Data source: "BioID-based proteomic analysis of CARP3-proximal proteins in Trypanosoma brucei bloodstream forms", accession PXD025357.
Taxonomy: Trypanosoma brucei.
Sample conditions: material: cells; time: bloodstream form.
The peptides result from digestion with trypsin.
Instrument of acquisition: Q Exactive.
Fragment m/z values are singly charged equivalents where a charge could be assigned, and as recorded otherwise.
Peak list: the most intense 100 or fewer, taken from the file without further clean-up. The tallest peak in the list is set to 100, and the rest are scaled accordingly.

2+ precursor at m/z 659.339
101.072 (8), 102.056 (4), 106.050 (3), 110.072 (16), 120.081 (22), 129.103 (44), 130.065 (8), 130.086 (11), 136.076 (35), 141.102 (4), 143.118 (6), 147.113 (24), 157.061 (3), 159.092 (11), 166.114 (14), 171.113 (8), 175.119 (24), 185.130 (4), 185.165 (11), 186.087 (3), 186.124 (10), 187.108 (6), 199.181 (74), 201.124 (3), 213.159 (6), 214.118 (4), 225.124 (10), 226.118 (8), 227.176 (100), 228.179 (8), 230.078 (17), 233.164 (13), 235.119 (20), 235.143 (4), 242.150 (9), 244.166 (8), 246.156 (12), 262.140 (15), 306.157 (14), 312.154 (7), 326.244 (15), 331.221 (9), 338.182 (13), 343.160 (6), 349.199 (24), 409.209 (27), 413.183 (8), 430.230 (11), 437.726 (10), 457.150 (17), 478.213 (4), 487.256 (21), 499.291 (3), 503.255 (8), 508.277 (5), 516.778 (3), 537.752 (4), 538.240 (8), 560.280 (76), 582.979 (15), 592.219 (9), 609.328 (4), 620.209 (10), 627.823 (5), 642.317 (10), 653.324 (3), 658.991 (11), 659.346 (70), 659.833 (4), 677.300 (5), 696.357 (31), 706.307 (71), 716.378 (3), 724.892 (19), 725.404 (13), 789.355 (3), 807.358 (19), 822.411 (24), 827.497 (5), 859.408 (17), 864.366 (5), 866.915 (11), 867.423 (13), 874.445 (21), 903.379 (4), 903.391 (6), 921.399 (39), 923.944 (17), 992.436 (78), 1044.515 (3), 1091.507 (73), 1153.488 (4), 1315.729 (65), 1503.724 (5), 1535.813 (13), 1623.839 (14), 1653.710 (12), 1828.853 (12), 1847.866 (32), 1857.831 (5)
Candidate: ILVANTPMDTDK, 99%
Elemental formula: C56H96N14O20S
Calculated monoisotopic mass: 1316.6646 Da
Backbone bonds with an ion: 8 of 11
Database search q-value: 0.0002
Organism: Trypanosoma brucei
Stretches of unproven order: P7-M8, D9-T10
Explained peaks:
y1-18 129.103
y1-17 130.086
y1 147.113
a2 199.181
b2 227.176
b2+i 228.179
y2 262.140
b3 326.244
y4 478.213
y6 706.307
y7 807.358
y8-18 903.391
y8 921.399
y9 992.436
y10 1091.507